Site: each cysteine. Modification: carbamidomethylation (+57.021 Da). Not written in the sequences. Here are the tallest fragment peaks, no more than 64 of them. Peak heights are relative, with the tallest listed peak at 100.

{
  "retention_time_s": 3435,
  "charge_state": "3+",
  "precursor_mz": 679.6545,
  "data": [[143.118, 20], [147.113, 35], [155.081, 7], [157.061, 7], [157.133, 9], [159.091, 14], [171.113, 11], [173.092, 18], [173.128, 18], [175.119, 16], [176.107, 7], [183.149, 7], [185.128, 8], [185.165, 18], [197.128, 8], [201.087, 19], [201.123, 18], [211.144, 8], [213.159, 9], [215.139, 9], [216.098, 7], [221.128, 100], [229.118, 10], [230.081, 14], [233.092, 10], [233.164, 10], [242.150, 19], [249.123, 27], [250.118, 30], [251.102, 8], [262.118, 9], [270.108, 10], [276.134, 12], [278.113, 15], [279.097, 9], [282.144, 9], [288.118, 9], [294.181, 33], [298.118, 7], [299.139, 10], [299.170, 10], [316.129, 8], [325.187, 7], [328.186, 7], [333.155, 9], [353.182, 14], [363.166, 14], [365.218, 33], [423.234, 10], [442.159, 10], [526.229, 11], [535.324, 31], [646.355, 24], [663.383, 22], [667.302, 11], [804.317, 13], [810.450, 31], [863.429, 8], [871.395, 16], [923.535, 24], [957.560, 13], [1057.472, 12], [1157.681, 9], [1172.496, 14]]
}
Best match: TFNYYDYM(+15.99)LFQGIAFK (confidence 0.99)
Modifications: oxidation on M8; Formula: C99H133N19O26S; Mass error: +1.3 ppm; Matched intensity: 59%; Backbone bonds with an ion: 11 of 15; Protein: Fatty acid metabolism regulator protein (fadR, B6EIG4); Measured neutral mass: 2035.942 Da; Order not fixed by the main ion series: T1-F2, Y5-D6, Y7-M8, G12-I13
Marked peaks:
147.113,y1 +K
294.181,y2 +F
365.218,y3 +A
535.324,y5 +GI
663.383,y6 +Q
810.450,y7 +F
923.535,y8 +L
249.123,b2 +TF
363.166,b3 +N
526.229,b4 +Y
804.317,b6 +YD
646.355,y6-NH3
221.128,a2
143.118,int GI-CO
157.133,int IA-CO
171.113,int GI
185.128,int IA
242.150,int GIA
250.118,int NY-CO
251.102,int YD-CO
262.118,int FN
276.134,int FQ
278.113,int NY
279.097,int YD
299.170,int QGI
333.155,int FQG
442.159,int YYD

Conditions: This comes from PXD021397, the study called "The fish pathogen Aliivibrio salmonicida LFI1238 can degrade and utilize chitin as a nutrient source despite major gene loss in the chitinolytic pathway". Sampled organism(s): Aliivibrio salmonicida LFI1238. Recorded for this sample: strain: LFI1238; medium: minimal medium with 1% beta-chitin as sole carbon source; time: mid-exponential phase. Proteolytic enzyme: trypsin. How were the spectra acquired? On Q Exactive, using HCD.